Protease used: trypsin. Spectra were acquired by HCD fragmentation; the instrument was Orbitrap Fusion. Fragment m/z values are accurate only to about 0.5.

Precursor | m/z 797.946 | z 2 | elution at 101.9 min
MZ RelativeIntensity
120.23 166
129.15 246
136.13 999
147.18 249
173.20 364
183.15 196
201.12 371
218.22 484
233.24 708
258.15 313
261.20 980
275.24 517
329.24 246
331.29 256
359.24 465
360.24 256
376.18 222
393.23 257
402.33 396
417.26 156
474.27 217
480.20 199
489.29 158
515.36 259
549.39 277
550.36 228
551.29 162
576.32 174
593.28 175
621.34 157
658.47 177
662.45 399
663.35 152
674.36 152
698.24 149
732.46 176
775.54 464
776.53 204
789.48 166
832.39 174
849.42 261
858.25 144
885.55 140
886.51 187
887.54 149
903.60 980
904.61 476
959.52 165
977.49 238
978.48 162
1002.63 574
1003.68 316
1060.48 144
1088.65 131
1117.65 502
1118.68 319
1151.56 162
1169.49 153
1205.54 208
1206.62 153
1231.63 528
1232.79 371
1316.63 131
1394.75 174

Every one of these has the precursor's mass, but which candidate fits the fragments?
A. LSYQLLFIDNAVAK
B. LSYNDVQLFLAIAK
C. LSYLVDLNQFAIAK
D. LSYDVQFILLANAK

LSYNDVQLFLAIAK, option B. Count the b and y ions that match: 7 for A, 15 for B, 12 for C and 6 for D.

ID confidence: near certain, 99%
Assignments: 136.13 -> immonium Y; 903.60 -> y8+; 1002.63 -> y9+; 1231.63 -> y11+; 1117.65 -> y10+; 218.22 -> y2+; 904.61 -> y8+ M+1; 775.54 -> y7+; 662.45 -> y6+; 402.33 -> y4+; 1232.79 -> y11+ M+1; 201.12 -> b2+; 173.20 -> a2+; 1118.68 -> y10+ M+1; 1003.68 -> y9+ M+1; 515.36 -> y5+; 331.29 -> y3+; 147.18 -> y1+; 129.15 -> y1-H2O+; 776.53 -> y7+ M+1; 183.15 -> b2-H2O+; 732.46 -> y13-H2O++; 593.28 -> b5+; 1394.75 -> y12+; 576.32 -> b5-NH3+; 120.23 -> immonium F; 663.35 -> y6+ M+1; 674.36 -> b6-H2O+; 885.55 -> y8-H2O+